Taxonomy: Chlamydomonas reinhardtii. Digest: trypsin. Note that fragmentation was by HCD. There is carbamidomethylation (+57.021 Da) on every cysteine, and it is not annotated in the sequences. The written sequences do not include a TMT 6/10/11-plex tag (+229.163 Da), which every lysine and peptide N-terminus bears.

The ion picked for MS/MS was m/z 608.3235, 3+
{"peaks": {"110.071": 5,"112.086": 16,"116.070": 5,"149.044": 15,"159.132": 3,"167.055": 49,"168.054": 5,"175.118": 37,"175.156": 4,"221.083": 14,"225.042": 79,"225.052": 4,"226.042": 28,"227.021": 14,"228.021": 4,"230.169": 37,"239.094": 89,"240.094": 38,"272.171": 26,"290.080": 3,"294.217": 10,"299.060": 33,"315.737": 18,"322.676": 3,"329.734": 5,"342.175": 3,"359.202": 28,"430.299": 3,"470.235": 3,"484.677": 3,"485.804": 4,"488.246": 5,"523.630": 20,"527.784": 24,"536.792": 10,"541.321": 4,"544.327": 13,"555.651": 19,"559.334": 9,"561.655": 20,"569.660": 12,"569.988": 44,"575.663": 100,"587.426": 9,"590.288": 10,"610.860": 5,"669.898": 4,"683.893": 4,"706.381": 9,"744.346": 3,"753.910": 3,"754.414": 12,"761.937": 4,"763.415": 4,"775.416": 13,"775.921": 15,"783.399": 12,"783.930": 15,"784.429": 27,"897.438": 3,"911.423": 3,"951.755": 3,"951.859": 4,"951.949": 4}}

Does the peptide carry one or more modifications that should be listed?
Yes. Mods: phosphorylation on S4.

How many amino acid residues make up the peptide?
The peptide is 12 residues long.

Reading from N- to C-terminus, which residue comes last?
Arginine (R).

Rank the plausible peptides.
KAPS(+79.97)GAEREPSR - 0.99

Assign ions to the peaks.
112.086 Imm-R-NH3, 175.118 y1, 230.169 whole tag, 294.217 b1^2, 322.676 y5^2, 329.734 b2^2, 342.175 y3-NH3, 359.202 y3, 470.235 y4-H2O, 488.246 y4, 541.321 b7-H3PO4^2, 575.663 parent-H3PO4^3, 587.426 b1, 683.893 b9-H3PO4^2

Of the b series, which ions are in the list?
b1 and b2.

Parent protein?
Uncharacterized protein (CHLRE_12g559300v5, A0A2K3D5L1), residues 101 to 112.

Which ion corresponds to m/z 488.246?
m/z 488.246 = y4; the last 4 residues (EPSR), charge 1+.

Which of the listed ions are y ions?
y1, y3, y4 and y5.